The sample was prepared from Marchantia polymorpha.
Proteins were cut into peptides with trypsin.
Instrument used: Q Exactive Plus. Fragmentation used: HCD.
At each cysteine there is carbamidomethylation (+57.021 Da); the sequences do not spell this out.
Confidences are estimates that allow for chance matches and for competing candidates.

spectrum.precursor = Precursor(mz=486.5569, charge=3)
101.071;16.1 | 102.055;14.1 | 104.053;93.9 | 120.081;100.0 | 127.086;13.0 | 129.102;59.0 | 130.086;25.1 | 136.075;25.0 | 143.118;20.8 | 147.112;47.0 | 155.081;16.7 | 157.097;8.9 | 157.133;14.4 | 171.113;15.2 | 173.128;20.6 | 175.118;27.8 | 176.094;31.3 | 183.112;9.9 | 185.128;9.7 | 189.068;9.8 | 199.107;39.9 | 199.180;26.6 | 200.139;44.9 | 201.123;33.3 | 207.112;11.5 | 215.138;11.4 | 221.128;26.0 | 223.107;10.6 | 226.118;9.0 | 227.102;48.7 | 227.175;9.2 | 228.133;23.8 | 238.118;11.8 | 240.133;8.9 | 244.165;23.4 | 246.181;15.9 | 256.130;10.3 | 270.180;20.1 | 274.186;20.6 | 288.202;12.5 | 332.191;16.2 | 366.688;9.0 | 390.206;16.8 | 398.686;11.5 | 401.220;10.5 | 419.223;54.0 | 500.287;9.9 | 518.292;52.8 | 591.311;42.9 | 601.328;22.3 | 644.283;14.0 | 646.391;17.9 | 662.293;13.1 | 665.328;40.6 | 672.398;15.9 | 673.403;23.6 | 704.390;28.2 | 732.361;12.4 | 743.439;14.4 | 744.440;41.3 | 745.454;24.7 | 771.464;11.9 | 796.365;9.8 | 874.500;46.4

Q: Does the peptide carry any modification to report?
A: Yes, the following: oxidation on M9.

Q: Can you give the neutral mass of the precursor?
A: Neutral mass = 3 × (m/z − 1.00728) = 1456.649 Da.

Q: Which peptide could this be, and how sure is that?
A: MGPTFGAMM(+15.99)VSGQK
P(correct): 98%

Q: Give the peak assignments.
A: 147.11 y1, 332.19 y3, 419.22 y4, 518.29 y5, 665.33 y6, 796.37 y7, 398.69 y7^2, 189.07 b2, 662.29 b7, 129.10 y1-H2O, 130.09 y1-NH3, 601.33 y6-CH4SO, 366.69 y7-CH4SO^2, 644.28 b7-H2O, 238.12 GPT-H2O internal, 256.13 GPT internal, 101.07 imm. Q, 104.05 imm. M, 120.08 imm. F

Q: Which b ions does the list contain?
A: b2 and b7.